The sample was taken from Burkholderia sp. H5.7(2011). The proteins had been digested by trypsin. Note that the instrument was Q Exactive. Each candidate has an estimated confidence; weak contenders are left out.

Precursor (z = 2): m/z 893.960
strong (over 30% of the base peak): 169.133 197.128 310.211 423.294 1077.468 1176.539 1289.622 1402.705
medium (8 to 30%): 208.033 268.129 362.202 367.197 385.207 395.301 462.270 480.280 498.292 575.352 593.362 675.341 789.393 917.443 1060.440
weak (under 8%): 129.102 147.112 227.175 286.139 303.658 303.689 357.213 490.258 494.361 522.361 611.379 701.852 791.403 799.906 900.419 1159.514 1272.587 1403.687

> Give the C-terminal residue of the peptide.
K, that is, lysine.

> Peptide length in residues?
The peptide is 16 residues long.

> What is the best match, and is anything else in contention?
* STPVLLVC[Carbamidomethyl]QNGQQSQK | 0.99

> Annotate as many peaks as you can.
[(129.102, "y1-H2O"), (147.112, "y1"), (169.133, "PV-CO internal"), (197.128, "PV internal"), (227.175, "LL internal"), (268.129, "b3-H2O"), (286.139, "b3"), (310.211, "PVL internal"), (357.213, "a4"), (362.202, "y3"), (367.197, "b4-H2O"), (385.207, "b4"), (423.294, "PVLL internal"), (480.280, "b5-H2O"), (490.258, "y4"), (498.292, "b5"), (522.361, "PVLLV internal"), (593.362, "b6-H2O"), (611.379, "b6"), (675.341, "y6"), (701.852, "y12(2+)"), (791.403, "y14-NH3(2+)"), (799.906, "y14(2+)"), (900.419, "y8-NH3"), (917.443, "y8"), (1060.440, "y9-NH3"), (1077.468, "y9"), (1159.514, "y10-NH3"), (1176.539, "y10"), (1272.587, "y11-NH3"), (1289.622, "y11"), (1402.705, "y12")]

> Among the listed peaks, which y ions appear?
y1, y3, y4, y6, y8, y9, y10, y11, y12 and y14.